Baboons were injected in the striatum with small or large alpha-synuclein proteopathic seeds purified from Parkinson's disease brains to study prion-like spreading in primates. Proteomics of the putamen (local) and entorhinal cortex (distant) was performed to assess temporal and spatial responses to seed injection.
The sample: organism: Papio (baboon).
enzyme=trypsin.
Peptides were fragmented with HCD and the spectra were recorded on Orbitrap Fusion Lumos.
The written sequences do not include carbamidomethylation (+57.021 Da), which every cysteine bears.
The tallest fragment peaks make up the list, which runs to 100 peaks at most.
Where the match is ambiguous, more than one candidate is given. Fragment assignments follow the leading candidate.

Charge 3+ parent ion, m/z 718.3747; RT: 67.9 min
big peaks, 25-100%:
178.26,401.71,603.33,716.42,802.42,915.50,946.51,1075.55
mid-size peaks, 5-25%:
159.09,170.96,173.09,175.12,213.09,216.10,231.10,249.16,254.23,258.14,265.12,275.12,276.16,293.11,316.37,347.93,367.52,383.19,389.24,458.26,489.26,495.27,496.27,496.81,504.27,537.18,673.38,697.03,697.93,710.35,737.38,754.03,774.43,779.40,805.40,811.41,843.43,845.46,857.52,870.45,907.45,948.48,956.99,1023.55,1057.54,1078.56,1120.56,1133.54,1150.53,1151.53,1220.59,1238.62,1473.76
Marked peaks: none made
Sequences that fit: no confident match
Observed mass: 2152.102 Da